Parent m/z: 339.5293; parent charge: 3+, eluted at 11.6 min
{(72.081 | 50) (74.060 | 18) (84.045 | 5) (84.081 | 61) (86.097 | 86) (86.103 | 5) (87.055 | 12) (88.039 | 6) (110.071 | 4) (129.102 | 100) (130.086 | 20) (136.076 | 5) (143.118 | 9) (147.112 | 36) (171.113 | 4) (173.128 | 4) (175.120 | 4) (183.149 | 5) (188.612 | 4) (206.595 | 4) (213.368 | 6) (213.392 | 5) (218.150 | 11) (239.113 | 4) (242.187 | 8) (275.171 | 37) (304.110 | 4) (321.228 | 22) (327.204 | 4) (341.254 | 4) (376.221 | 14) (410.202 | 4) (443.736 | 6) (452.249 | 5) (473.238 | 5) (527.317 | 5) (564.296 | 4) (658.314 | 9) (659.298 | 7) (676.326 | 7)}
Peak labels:
y1+ +K: 147.112
y1++: 74.060
y2+ +A: 218.150
y3+ +G: 275.171
y4+ +T: 376.221
y4++: 188.612
y7+ +ADN: 676.326
y9++ +KV: 452.249
b2+ +LK: 242.187
b3+ +V: 341.254
b5+ +AD: 527.317
y1-H2O+: 129.102
y1-NH3+: 130.086
y5-NH3+: 473.238
y7-H2O+: 658.314
y7-NH3+: 659.298
y9-NH3++: 443.736
int. VA-CO: 143.118
int. VA: 171.113
imm(V): 72.081
imm(K-NH3): 84.081
imm(L/I): 86.097
imm(N): 87.055
imm(D): 88.039
Potential peptides:
1. LKVADNTGAK 99%
Intensity explained: 85%
Bond coverage: 8 of 9
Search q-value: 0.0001

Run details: Species: Maribacter sp. MAR_2009_72. Sample conditions: strain: MAR_2009_72 (DSM 29384); material: cells; medium: HaHa_100V with 0.3 g/L casamino acids; treatment: galactose; dose: 2 g/L; time: harvest at OD600 0.25. Proteolytic enzyme: trypsin. The measurements used Q Exactive HF as the mass spectrometer and HCD for fragmentation.